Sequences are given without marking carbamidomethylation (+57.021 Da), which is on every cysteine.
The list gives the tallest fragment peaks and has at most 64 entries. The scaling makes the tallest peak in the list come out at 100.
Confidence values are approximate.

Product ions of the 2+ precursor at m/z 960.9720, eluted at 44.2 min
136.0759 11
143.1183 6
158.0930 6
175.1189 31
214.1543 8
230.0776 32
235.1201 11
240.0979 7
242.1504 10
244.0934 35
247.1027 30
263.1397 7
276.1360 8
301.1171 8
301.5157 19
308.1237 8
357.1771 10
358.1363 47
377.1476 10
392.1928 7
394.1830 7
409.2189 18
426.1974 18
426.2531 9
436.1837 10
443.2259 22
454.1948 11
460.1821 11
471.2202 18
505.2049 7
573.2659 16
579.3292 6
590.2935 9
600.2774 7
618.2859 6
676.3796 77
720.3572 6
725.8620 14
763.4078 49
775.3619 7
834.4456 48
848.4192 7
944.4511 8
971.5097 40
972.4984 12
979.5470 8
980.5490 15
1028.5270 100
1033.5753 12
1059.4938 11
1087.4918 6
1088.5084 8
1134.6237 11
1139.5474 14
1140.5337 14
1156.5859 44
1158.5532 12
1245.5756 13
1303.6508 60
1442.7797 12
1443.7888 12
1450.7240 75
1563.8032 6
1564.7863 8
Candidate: GGDQIFFQGHASPGIYAR
Estimated probability: 99%
Alternatives: none close
Modified residues: none
Monoisotopic mass: 1919.9278 Da
Share of listed intensity explained: 74%
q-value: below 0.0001
Protein's organism: Streptomyces peucetius
Fragment assignments:
136.0759 11 Imm-Y
143.1183 6 ?
158.0930 6 y1-NH3
175.1189 31 y1
214.1543 8 int. QI-CO
230.0776 32 b3
235.1201 11 ?
240.0979 7 ?
242.1504 10 int. QI
244.0934 35 int. DQ
247.1027 30 ?
263.1397 7 ?
276.1360 8 int. FQ
301.1171 8 ?
301.5157 19 ?
308.1237 8 ?
357.1771 10 int. DQI
358.1363 47 b4
377.1476 10 ?
392.1928 7 y3-NH3
394.1830 7 int. QGHA
409.2189 18 y3
426.1974 18 ?
426.2531 9 ?
436.1837 10 ?
443.2259 22 a5
454.1948 11 b5-NH3
460.1821 11 ?
471.2202 18 b5
505.2049 7 ?
573.2659 16 ?
579.3292 6 y5
590.2935 9 a6
600.2774 7 b6-H2O
618.2859 6 b6
676.3796 77 y6
720.3572 6 ?
725.8620 14 y13^2
763.4078 49 y7
775.3619 7 ?
834.4456 48 y8
848.4192 7 ?
944.4511 8 ?
971.5097 40 y9
972.4984 12 ?
979.5470 8 ?
980.5490 15 ?
1028.5270 100 y10
1033.5753 12 ?
1059.4938 11 a10
1087.4918 6 b10
1088.5084 8 ?
1134.6237 11 ?
1139.5474 14 y11-NH3
1140.5337 14 b11-H2O
1156.5859 44 y11
1158.5532 12 ?
1245.5756 13 b12
1303.6508 60 y12
1442.7797 12 ?
1443.7888 12 ?
1450.7240 75 y13
1563.8032 6 y14
1564.7863 8 ?

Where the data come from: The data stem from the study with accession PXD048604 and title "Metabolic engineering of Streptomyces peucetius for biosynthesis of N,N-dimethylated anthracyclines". Organism: Streptomyces peucetius subsp. caesius. The industrial Streptomyces peucetius strain G001 was engineered with aclarubicin and rhodomycin pathway genes and a dnrS deletion to produce N,N-dimethylated anthracyclines. Label-free quantitative proteomics of the engineered strain MAG304, grown in E1 medium and harvested after 2, 3 or 4 days, was used to check whether the P450 DoxA is abundant enough. The protease here was trypsin. Data were collected with HCD fragmentation on Q Exactive HF.